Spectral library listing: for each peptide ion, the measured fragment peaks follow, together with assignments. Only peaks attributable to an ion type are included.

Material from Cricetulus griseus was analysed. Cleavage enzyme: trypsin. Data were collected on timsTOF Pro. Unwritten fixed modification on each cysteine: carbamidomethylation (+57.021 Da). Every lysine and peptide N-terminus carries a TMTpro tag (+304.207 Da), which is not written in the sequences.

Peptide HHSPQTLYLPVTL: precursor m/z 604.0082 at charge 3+
110.0720[999] [H immonium]; 136.0770[478] [Y immonium]; 185.0930[139] [internal-SP]; 233.1490[56] [y2]; 327.1660[63] [internal-PQT]; 333.6830[48] [b3++]
440.2470[55] [internal-PQTL]; 442.2770[166] [b1]; 551.3370[56] [a2]; 579.3280[215] [b2]; 625.8310[152] [b8-H2O++]; 634.8390[244] [b8++]
638.3660[95] [a3]; 648.3530[56] [b3-H2O]; 666.3630[557] [b3]; 974.5120[824] [b6-H2O]; 992.5220[403] [b6]; 1077.6090[367] [a7]
1087.5980[562] [b7-H2O]; 1105.6040[614] [b7]
Confidence: 98%

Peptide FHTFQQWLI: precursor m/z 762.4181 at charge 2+
110.0720[999] [H immonium]; 120.0810[406] [F immonium]; 159.0930[399] [W immonium]; 410.2230[42] [b4-H2O++]; 419.2350[86] [b4++]; 452.2830[135] [b1]
561.3430[59] [a2]; 589.3430[244] [b2]; 672.3760[109] [b3-H2O]; 690.3870[224] [b3]; 696.8860[71] [b8++]; 819.4380[60] [b4-H2O]
837.4540[171] [b4]; 965.5210[675] [b5]; 1075.5680[69] [b6-H2O]; 1093.5720[806] [b6]; 1262.6420[85] [b7-NH3]; 1279.6600[205] [b7]
Confidence: 99%

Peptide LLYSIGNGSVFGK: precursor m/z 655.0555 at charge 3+
120.0820[705] [F immonium]; 136.0770[922] [Y immonium]; 305.2160[59] [cleaved tag]; 390.3030[68] [a1]; 418.2980[380] [b1]; 451.3180[144] [y1]
508.3410[492] [y2]; 531.3810[584] [b2]; 666.4490[90] [a3]; 694.4450[638] [b3]; 753.4790[179] [a4]; 763.4660[462] [b4-H2O]
781.4760[999] [b4]; 841.5100[22] [y5]; 866.5640[52] [a5]; 876.5500[97] [b5-H2O]; 894.5610[159] [b5]; 951.5830[196] [b6]
1122.6460[123] [b8]
Confidence: 99%

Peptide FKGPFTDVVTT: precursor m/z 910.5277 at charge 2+
884.5870[11] [b2]; 1286.7760[31] [b6]; 1401.8000[290] [b7]; 1472.8700[31] [a8]; 1500.8669[309] [b8]; 1571.9520[26] [a9]
1599.9360[443] [b9]; 1682.9750[39] [b10-H2O]; 1700.9850[172] [b10]; 1820.0460[999] [precursor]
Confidence: 99%

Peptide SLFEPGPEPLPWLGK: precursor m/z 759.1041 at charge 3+
120.0820[712] [F immonium]; 159.0920[485] [W immonium]; 381.1740[126] [internal-EPGP]; 451.3190[261] [y1]; 505.3300[183] [b2]; 508.3380[454] [y2]
591.3100[69] [internal-PGPEPL]; 621.4240[427] [y3]; 652.3960[537] [b3]; 753.4460[121] [a4]; 781.4390[999] [b4]; 807.5050[152] [y4]
904.5540[513] [y5]; 935.5140[69] [b6]
Confidence: 99%